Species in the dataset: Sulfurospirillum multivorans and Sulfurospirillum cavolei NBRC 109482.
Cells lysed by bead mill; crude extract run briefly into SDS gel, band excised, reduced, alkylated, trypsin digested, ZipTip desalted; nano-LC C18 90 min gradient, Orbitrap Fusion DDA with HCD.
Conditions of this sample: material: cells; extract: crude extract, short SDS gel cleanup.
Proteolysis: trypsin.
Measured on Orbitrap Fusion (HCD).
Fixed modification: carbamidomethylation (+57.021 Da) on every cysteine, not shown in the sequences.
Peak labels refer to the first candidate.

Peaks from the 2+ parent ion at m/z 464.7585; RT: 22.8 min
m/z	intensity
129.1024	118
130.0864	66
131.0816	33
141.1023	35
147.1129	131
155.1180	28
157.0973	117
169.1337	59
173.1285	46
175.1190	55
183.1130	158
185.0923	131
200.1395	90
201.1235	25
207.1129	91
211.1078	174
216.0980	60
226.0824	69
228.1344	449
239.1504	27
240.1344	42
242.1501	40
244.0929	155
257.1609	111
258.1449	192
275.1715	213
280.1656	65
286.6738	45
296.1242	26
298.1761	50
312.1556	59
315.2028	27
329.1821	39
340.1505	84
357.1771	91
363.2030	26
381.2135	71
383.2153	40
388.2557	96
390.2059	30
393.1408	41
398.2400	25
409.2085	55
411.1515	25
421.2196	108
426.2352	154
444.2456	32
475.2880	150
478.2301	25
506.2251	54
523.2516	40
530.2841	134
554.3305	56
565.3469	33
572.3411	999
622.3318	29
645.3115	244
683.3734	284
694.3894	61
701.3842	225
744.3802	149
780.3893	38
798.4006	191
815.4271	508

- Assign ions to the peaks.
  147.1129 is y1 | 275.1715 is y2 | 388.2557 is y3 | 475.2880 is y4 | 572.3411 is y5 | 286.6738 is y5 2+ | 701.3842 is y6 | 815.4271 is y7 | 228.1344 is b2 | 357.1771 is b3 | 129.1024 is y1-H2O | 130.0864 is y1-NH3 | 257.1609 is y2-H2O | 258.1449 is y2-NH3 | 554.3305 is y5-H2O | 683.3734 is y6-H2O | 798.4006 is y7-NH3 | 211.1078 is b2-NH3 | 340.1505 is b3-NH3 | 523.2516 is b5-H2O | 200.1395 is a2 | 329.1821 is a3 | 173.1285 is int(SI-CO) | 183.1130 is int(SI-H2O) | 201.1235 is int(SI) | 216.0980 is int(NE-CO) | 226.0824 is int(NE-H2O) | 242.1501 is int(IQ) | 244.0929 is int(NE) | 280.1656 is int(PSI-H2O) | 298.1761 is int(PSI) | 426.2352 is int(PSIQ)

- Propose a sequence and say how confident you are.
  INEPSIQK - 0.99
Likely also present: SPVDFHAR, 2+, precursor 464.74. Ions: 175.1190 is y1 | 185.0923 is b2 | 383.2153 is y3 | 530.2841 is y4 | 645.3115 is y5 | 744.3802 is y6